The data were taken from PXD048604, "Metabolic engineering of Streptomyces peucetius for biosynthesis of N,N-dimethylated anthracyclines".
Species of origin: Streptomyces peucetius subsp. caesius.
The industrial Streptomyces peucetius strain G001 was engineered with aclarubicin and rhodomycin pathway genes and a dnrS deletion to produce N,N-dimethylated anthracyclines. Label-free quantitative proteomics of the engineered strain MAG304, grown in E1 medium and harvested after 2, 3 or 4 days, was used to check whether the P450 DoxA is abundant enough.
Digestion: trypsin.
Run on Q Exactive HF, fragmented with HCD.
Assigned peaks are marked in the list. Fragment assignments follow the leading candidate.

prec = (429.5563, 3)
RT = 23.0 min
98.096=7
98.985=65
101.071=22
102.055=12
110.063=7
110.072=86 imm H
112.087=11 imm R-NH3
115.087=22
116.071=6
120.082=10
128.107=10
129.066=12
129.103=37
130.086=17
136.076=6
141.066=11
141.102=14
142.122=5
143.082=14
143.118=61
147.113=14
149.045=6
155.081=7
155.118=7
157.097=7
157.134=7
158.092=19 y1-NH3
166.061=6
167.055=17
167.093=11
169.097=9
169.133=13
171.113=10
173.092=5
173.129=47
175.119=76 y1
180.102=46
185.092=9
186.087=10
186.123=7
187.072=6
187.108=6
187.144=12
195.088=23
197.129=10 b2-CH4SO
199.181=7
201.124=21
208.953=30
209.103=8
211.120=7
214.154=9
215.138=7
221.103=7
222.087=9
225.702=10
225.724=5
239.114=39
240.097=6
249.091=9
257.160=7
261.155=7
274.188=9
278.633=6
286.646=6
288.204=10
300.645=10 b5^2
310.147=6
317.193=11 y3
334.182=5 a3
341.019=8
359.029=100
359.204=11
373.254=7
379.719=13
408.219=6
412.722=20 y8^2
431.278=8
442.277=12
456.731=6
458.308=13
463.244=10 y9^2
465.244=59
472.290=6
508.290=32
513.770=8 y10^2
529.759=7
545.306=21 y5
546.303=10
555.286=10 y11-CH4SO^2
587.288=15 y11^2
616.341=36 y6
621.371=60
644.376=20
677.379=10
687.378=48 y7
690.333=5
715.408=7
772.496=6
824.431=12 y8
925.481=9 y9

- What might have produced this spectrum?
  {"IM(+15.99)TTHAADLAAR": "very strong, 99%"}

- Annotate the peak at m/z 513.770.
  The ion y10^2 accounts for m/z 513.770: the last 10 residues (TTHAADLAAR), charge 2+.

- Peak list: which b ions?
  b5.

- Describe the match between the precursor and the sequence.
  Compared with the calculated m/z (429.5556), the error amounts to +1.7 ppm.